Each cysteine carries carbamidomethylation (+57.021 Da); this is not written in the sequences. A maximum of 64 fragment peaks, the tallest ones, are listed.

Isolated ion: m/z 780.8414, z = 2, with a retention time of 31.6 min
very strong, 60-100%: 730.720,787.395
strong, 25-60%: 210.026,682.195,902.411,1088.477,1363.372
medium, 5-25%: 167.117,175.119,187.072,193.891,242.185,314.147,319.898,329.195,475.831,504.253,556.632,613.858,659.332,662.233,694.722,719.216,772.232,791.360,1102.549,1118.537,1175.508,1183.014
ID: GEAGASGEN[+0.9840]GAAGAMGPR 0.90
Theoretical neutral mass: 1559.6634 Da | Matched intensity: 37% | Cleavages seen: 8 of 17 | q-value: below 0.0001 | Order not shown by the fragments: G1-E2, A3-A5, G7-E8, G10-A11, A12-M15, G16-P17
Assignments:
y1	175.12
b2	187.07
y3	329.20
y7	659.33
y9	787.40
y10	902.41
y12	1088.48
y13	1175.51

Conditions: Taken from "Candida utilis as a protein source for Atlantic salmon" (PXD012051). The sample material stems from Salmo salar. Conditions of this sample: material: blood plasma. The digest was prepared with trypsin. The instrument in this experiment was Q Exactive.